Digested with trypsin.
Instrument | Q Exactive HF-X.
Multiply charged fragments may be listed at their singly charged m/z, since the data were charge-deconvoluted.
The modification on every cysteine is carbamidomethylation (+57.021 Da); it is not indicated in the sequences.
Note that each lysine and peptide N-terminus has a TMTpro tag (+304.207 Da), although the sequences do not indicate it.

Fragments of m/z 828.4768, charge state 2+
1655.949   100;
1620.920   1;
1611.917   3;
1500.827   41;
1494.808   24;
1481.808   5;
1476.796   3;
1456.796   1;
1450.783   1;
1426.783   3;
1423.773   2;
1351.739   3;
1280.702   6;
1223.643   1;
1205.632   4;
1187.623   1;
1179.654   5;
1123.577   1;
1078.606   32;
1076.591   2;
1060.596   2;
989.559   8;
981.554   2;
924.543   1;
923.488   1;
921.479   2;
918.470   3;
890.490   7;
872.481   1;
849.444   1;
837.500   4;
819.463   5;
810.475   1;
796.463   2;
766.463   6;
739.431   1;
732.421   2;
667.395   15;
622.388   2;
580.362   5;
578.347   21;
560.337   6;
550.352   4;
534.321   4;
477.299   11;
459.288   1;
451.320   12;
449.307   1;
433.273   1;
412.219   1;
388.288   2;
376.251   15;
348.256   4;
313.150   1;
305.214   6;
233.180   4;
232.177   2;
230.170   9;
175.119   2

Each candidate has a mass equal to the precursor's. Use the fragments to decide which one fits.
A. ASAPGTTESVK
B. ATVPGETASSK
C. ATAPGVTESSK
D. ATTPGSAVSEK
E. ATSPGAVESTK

Answer: D, ATTPGSAVSEK. b and y ions matched: 7 for A, 6 for B, 6 for C, 17 for D and 6 for E.

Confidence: 0.99
Peaks accounted for: y1 +K = 451.320, y2 +E = 580.362, y3 +S = 667.395, y4 +V = 766.463, y5 +A = 837.500, y7 +GS = 981.554, y8 +P = 1078.606, y9 +T = 1179.654, y10 +T = 1280.702, b1 +A = 376.251, b2 +T = 477.299, b3 +T = 578.347, b5 +PG = 732.421, b7 +SA = 890.490, b8 +V = 989.559, b9 +S = 1076.591, b10 +E = 1205.632, y8-H2O = 1060.596, b2-H2O = 459.288, b3-H2O = 560.337, b7-H2O = 872.481, b10-H2O = 1187.623, a1 = 348.256, a2 = 449.307, a3 = 550.352, precursor = 1655.949, internal PGSA = 313.150, internal PGSAV = 412.219, whole tag = 305.214